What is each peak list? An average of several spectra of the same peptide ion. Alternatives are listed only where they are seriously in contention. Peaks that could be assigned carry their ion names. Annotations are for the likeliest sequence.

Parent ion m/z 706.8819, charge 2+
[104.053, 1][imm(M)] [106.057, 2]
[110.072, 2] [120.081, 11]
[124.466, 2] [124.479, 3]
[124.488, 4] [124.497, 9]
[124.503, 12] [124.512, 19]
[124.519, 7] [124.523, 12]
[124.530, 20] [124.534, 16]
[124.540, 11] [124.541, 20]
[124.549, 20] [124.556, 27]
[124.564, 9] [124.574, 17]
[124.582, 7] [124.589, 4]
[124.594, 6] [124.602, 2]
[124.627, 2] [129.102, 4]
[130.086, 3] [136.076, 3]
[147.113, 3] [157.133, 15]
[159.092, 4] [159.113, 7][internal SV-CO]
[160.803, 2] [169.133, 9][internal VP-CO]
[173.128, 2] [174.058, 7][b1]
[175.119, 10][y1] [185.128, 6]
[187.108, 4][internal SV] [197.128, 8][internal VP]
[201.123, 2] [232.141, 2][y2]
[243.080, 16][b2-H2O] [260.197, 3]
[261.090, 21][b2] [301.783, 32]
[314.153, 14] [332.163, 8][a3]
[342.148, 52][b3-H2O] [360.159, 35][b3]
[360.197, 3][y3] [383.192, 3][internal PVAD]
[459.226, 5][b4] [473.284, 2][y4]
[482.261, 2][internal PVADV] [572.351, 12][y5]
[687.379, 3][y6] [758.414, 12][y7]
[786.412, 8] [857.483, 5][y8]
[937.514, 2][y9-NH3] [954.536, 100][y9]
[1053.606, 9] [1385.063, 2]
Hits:
  [Acetyl]-MSVVPVADVLQGR (99%)
PTMs: acetylation on the N-terminus; Chemical formula: C61H105N17O19S; Monoisotopic mass: 1411.7493 Da; Intensity explained: 48%; Cleavages seen: 12 of 12; Protein: Asparagine--tRNA ligase (asnS, P0A8M0); Species: Escherichia coli; Residues the ladder does not order: none

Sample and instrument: The sample is from Escherichia coli. Fragmentation | HCD.